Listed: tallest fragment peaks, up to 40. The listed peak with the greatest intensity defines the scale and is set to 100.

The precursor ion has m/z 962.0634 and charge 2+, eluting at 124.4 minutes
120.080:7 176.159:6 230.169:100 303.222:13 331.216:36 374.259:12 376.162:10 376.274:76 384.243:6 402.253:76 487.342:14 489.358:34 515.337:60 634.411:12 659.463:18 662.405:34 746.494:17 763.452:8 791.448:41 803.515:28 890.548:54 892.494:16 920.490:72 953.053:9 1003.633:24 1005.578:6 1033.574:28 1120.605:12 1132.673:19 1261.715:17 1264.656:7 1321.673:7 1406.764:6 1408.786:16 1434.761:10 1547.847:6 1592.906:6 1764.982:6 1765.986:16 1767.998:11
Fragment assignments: 230.169 whole tag, 402.253 b(2), 376.274 y(1), 920.490 b(6), 515.337 b(3), 890.548 y(7), 791.448 b(5), 331.216 b(1), 662.405 b(4), 489.358 y(2), 803.515 y(6), 1033.574 b(7), 1003.633 y(8), 1132.673 y(9), 659.463 y(4), 1261.715 y(10), 746.494 y(5), 1408.786 y(11), 892.494 a(6), 487.342 a(3), 303.222 a(1), 374.259 a(2), 634.411 a(4), 1120.605 b(8), 1434.761 b(12), 953.053 prec-H2O++, 763.452 a(5), 1321.673 b(11), 120.080 F immonium, 1264.656 b(10), 1592.906 y(13), 1005.578 a(7), 384.243 b(2)-H2O, 1406.764 a(12), 1547.847 b(13)
Best candidate: (tmt)-TALFEEISGSGLLK(tmt)
Conf.: very strong
Alternative assignments: nothing close
Modifications: a TMT 6/10/11-plex tag on the N-terminus and a TMT 6/10/11-plex tag on K14
Monoisotopic mass: 1922.1130 Da
Cleavages seen: 13 of 13
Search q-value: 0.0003
Neutral mass: 1922.112 Da

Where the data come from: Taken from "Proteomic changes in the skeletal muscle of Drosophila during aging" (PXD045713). The specimen is from Drosophila melanogaster. Sample conditions: run type: fraction series; strain: w1118; material: thorax (skeletal muscle), male; mixed conditions: age 1 week and 8 weeks; fraction: 4. The peptides come from proteins digested with trypsin. Fragment spectra were generated by HCD and measured on Orbitrap Fusion.